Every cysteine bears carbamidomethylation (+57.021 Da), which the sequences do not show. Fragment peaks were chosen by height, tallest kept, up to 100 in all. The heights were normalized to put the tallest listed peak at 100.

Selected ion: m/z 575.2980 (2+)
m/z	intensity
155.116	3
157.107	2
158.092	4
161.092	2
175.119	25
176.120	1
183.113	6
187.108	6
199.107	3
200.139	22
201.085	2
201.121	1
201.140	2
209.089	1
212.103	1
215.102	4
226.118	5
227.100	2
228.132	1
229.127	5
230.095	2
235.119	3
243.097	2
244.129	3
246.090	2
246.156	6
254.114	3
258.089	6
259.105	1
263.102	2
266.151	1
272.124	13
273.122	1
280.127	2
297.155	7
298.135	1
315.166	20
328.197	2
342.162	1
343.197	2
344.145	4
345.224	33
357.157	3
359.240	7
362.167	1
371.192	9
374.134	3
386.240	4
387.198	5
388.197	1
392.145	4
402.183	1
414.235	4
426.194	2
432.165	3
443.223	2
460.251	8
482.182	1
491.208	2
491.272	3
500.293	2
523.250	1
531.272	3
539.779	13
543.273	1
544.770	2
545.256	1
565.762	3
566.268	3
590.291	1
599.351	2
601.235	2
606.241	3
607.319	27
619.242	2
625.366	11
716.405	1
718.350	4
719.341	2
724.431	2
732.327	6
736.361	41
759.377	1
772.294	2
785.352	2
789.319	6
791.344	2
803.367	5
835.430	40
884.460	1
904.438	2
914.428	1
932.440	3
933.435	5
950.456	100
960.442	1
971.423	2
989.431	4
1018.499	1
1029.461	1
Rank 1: AKDVEFDVAR
ID confidence: very strong
Modified residues: none
Chemical formula: C50H80N14O17
Mass error: -1.0 ppm
Matched intensity: 71%
Observed mass: 1148.581 Da
Ion assignments: 175.12 y1, 246.16 y2, 345.22 y3, 460.25 y4, 607.32 y5, 736.36 y6, 835.43 y7, 950.46 y8, 539.78 y9 2+, 200.14 b2, 315.17 b3, 414.24 b4, 543.27 b5, 904.44 b8, 157.11 y1-H2O, 158.09 y1-NH3, 229.13 y2-NH3, 328.20 y3-NH3, 443.22 y4-NH3, 590.29 y5-NH3, 718.35 y6-H2O, 719.34 y6-NH3, 932.44 y8-H2O, 933.44 y8-NH3, 531.27 y9-NH3 2+, 183.11 b2-NH3, 297.16 b3-H2O, 386.24 a4, 187.11 internal-DV-CO, 215.10 internal-DV, 244.13 internal-KD, 263.10 internal-FD, 343.20 internal-KDV, 344.15 internal-DVE, 374.13 internal-EFD-H2O, 392.15 internal-EFD, 201.14 b2 isotope

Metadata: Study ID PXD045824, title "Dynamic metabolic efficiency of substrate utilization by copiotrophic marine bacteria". Species in the dataset: Alteromonas macleodii and Ruegeria pomeroyi DSS-3. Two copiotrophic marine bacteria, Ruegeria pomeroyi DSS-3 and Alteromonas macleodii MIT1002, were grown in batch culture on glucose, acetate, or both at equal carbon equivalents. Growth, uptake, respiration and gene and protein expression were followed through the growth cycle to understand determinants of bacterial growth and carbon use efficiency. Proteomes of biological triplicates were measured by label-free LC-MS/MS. The sample: strain: DSS-3; material: cells; medium: acetate. Proteins were proteolysed with trypsin. Instrument | Orbitrap Fusion.